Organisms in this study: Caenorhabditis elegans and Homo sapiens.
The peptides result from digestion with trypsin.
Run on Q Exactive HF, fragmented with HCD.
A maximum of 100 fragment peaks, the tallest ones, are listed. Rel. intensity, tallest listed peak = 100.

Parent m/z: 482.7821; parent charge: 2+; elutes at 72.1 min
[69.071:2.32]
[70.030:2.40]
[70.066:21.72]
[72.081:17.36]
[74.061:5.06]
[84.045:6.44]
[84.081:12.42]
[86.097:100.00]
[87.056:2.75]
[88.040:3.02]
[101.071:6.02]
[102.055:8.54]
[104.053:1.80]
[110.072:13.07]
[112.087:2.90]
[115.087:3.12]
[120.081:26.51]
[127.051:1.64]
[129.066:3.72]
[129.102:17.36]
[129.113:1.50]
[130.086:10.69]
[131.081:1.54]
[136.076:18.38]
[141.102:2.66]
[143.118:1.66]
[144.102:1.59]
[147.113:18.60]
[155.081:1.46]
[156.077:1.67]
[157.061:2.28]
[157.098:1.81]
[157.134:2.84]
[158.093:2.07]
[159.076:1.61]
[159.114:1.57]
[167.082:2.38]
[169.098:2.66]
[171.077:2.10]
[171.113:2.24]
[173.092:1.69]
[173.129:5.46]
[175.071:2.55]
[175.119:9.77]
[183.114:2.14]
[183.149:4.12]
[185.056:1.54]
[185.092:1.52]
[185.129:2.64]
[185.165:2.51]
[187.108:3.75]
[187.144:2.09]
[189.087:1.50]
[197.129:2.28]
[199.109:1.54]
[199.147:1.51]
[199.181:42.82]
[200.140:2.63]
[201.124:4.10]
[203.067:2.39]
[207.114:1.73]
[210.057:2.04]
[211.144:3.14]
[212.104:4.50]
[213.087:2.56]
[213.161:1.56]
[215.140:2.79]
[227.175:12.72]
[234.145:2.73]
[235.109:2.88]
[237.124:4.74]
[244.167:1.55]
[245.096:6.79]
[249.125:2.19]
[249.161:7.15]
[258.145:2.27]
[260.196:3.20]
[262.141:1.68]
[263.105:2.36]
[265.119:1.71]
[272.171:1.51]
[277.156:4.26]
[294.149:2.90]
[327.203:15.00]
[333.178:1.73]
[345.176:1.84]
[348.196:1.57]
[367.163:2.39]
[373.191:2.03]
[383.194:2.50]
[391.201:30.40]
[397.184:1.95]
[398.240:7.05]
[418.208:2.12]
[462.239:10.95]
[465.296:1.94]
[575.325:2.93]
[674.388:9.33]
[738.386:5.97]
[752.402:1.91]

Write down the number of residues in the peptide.
Its length is 8 residues.

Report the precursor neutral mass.
First m/z − 1.00728, then × 2: 963.550 Da.

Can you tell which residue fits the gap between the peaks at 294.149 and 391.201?
The spacing comes out at 97.052. That corresponds to proline (P), residue mass 97.053.

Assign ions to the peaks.
70.066: P immonium
84.081: K-NH3 immonium
86.097: L/I immonium
104.053: M immonium
129.102: y1-H2O
130.086: y1-NH3
136.076: Y immonium
141.102: internal-AP-CO
147.113: y1
157.134: internal-IA-CO
169.098: internal-AP
185.129: internal-IA
199.181: a2
227.175: b2
245.096: internal-PM[Oxidation]
249.161: internal-IY-CO
277.156: internal-IY
294.149: y2
327.203: y3-CH4SO
373.191: y3-H2O
391.201: y3
398.240: y4-CH4SO
462.239: y4
575.325: y5
674.388: y6-CH4SO
738.386: y6

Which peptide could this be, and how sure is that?
IIYIAPM[Oxidation]K, 0.99

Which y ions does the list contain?
y1, y2, y3, y4, y5 and y6.

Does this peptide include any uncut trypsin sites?
No missed sites.

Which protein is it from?
Activating signal cointegrator 1 complex subunit 3 (CELE_Y54E2A.4, Q9XWI1, Caenorhabditis elegans), residues 369 to 376.

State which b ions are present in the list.
b2.